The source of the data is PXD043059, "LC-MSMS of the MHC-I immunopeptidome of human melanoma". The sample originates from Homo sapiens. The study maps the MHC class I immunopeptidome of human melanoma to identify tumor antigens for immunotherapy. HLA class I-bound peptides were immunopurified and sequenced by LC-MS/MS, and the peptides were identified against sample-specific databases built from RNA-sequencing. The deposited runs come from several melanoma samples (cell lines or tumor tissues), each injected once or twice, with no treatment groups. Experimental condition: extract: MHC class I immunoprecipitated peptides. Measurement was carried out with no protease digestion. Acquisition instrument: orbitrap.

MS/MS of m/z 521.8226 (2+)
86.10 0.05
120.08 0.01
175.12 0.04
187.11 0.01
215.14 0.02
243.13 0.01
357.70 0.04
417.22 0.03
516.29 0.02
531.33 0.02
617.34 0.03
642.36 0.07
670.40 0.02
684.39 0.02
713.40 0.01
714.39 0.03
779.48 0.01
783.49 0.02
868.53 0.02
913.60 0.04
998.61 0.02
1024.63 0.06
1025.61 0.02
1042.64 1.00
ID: ELIRAITAR
Confidence: firm, 98%
Other candidates: n/a
Mods: none
Molecular formula: C45H83N15O13
Precursor error: +1.1 ppm
Observed mass: 1041.631 Da
Order not fixed by the main ion series: I3-R4, A5-A8
Identified fragments: 86.10 (imm. L/I), 175.12 (y1), 215.14 (a2), 243.13 (b2), 531.33 (y5), 670.40 (y6-NH3), 779.48 (b7-H2O), 783.49 (y7-NH3), 868.53 (b8), 913.60 (y8), 1042.64 (parent)